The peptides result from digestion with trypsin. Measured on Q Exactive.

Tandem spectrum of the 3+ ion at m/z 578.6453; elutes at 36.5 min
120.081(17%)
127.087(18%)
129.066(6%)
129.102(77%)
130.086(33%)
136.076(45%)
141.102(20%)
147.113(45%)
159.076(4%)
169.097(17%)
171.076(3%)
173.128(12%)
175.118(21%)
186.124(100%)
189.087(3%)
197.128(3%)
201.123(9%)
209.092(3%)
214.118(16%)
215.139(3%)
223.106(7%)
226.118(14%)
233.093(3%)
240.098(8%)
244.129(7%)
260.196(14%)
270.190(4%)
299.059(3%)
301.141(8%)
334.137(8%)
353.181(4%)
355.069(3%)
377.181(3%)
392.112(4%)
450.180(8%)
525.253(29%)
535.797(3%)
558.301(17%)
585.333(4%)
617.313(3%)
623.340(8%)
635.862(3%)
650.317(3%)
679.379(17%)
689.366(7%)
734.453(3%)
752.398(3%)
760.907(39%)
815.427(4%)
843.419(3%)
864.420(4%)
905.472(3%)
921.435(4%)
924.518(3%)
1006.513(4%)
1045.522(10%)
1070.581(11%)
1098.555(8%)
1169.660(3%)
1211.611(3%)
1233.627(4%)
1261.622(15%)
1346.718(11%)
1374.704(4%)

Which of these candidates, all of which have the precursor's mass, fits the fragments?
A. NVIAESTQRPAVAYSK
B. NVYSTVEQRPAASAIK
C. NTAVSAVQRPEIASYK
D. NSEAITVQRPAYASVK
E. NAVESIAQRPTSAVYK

It is B, NVYSTVEQRPAASAIK. Matches (b and y ions) = 4 for A, 12 for B, 1 for C, 2 for D and 1 for E.

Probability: 99%
Annotation:
m/z 186.12: a2
m/z 129.10: y1-18
m/z 147.11: y1
m/z 136.08: immonium Y
m/z 760.91: y14^2+
m/z 130.09: y1-17
m/z 141.10: internal-PA-28
m/z 679.38: y13^2+
m/z 169.10: internal-PA
m/z 214.12: b2
m/z 260.20: y2
m/z 1070.58: y10
m/z 201.12: y4-17^2+
m/z 921.44: b8
m/z 585.33: y11^2+
m/z 159.08: internal-AS
m/z 535.80: y10^2+
m/z 635.86: y12^2+
m/z 171.08: internal-ST-18
m/z 189.09: internal-ST
m/z 377.18: b3
m/z 752.40: y14-17^2+
m/z 650.32: b12-17^2+
m/z 1169.66: y11
m/z 924.52: y9-17